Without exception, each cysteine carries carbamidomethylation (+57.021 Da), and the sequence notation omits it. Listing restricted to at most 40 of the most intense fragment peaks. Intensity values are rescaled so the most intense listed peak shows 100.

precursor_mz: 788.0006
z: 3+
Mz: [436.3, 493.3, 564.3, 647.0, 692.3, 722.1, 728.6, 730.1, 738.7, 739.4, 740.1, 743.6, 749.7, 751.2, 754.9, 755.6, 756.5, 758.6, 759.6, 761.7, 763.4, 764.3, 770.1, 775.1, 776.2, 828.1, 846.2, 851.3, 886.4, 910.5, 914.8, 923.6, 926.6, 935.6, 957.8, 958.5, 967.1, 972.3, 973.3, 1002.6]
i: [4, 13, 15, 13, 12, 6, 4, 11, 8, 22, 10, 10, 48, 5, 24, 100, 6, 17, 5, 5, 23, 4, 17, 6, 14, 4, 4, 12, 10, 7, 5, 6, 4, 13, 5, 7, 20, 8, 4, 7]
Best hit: SGTLASGSNAGS[+79.9663]PGNNFAQAGTCR
Confidence: strong, 95%
Competing matches: none in contention
Modified residues: phosphorylation on S12
Monoisotopic mass: 2360.9805 Da
Error: -0.2 ppm
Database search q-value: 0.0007
Fragment matches: y3 = 436.3; y4 = 493.3; y5 = 564.3; y12(2+) = 647.0; y6 = 692.3; y14-H2O(2+) = 749.7; p-H3PO4(3+) = 755.6; y7 = 763.4; y7+i = 764.3; y16(2+) or b19-H3PO4(2+) = 851.3; y8 = 910.5; y18(2+) = 923.6; b20(2+) = 935.6; y19(2+) = 967.1; y20(2+) = 1002.6

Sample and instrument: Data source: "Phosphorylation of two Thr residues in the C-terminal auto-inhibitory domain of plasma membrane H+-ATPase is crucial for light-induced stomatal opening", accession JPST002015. The sample was sourced from Arabidopsis thaliana. Sample details: material: guard cell protoplasts; extract: phosphopeptides (HAMMOC enrichment). Cleavage enzyme: trypsin. The mass spectrometer was LTQ Orbitrap. MS2 resolution: low (0.5 m/z tolerance).